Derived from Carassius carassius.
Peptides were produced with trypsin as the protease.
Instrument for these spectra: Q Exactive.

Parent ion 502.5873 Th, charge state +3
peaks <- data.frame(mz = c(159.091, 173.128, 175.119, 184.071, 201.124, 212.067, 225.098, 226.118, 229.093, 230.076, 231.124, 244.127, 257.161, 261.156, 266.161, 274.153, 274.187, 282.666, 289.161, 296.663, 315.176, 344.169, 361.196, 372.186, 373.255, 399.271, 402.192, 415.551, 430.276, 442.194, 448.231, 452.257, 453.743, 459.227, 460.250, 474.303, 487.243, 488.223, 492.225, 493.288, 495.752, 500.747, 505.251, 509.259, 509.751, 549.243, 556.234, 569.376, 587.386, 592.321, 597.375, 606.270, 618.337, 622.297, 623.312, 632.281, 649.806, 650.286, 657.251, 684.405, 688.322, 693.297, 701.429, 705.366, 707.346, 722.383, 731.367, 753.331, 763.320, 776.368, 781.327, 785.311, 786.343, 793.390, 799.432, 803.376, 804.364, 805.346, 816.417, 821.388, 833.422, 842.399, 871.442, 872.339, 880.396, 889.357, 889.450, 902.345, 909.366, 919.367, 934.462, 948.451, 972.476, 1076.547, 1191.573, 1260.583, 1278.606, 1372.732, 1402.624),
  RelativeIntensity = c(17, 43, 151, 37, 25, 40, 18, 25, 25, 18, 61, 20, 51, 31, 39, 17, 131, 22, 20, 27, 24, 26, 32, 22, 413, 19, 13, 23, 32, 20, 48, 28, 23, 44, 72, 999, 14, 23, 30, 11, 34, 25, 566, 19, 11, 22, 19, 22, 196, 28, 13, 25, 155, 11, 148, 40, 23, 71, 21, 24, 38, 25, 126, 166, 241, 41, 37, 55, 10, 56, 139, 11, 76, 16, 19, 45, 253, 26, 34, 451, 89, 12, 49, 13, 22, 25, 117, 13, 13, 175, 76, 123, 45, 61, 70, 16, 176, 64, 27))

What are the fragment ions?
175.119 [y1], 274.187 [y2], 373.255 [y3], 474.303 [y4], 587.386 [y5], 701.429 [y6], 266.161 [b2], 452.257 [b4], 919.367 [b8], 257.161 [y2-NH3], 569.376 [y5-H2O], 684.405 [y6-NH3], 799.432 [y7-NH3], 592.321 [b6-H3PO4], 296.663 [b6-H3PO4 2+], 707.346 [b7-H3PO4], 821.388 [b8-H3PO4], 902.345 [b8-NH3], 173.128 [int TV-CO], 201.124 [int TV], 225.098 [int HS], 230.076 [int DN]

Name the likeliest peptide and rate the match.
KHSVS[Phospho]ADNLTVVR (confidence 85%) or KHS[Phospho]VSADNLTVVR (confidence 10%)
The doubt is over which residue is modified.
Looks chimeric with: GRYDGTMVYAQNK (3+, m/z 501.57): 261.156 [y2], 460.250 [y4], 549.243 [b5], 623.312 [y5], 650.286 [b6], 722.383 [y6], 781.327 [b7], 880.396 [b8]